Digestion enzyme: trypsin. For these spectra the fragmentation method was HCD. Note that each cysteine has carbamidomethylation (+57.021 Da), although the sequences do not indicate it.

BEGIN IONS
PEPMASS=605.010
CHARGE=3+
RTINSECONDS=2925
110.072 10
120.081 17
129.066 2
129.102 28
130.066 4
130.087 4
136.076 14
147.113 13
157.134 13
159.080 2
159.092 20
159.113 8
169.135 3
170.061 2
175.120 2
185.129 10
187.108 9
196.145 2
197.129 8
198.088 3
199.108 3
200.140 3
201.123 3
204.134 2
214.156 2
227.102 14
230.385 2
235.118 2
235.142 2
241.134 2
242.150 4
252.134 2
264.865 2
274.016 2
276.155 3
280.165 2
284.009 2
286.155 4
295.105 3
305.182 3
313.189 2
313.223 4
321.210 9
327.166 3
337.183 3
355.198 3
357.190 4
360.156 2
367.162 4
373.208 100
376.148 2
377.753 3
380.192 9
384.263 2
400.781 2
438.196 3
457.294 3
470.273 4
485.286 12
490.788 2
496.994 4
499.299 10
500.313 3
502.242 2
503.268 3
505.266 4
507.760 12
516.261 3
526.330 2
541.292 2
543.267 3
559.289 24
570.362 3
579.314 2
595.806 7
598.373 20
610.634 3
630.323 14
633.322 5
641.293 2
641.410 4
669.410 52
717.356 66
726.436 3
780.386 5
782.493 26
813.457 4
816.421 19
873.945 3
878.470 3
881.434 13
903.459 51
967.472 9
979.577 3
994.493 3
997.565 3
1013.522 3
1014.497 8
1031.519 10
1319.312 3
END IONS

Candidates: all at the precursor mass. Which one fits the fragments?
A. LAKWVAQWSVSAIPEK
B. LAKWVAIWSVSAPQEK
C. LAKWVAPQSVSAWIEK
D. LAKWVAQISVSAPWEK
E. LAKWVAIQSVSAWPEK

LAKWVAIQSVSAWPEK, option E.

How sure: 90%
Peaks accounted for: 147.113 (y1), 276.155 (y2), 373.208 (y3), 187.108 (y3++), 559.289 (y4), 630.323 (y5), 717.356 (y6), 816.421 (y7), 903.459 (y8), 1031.519 (y9), 516.261 (y9++), 185.129 (b2), 313.223 (b3), 499.299 (b4), 598.373 (b5), 669.410 (b6), 782.493 (b7), 129.102 (y1-H2O), 130.087 (y1-NH3), 130.066 (y2-NH3++), 355.198 (y3-H2O), 1014.497 (y9-NH3), 979.577 (b9-H2O), 157.134 (a2), 641.410 (a6), 199.108 (int PE-CO), 200.140 (int AK), 214.156 (int IQ-CO), 227.102 (int PE), 242.150 (int IQ), 286.155 (int WV), 313.189 (int AIQ), 357.190 (int WVA), 470.273 (int WVAI), 485.286 (int AKWV), 159.092 (immonium W)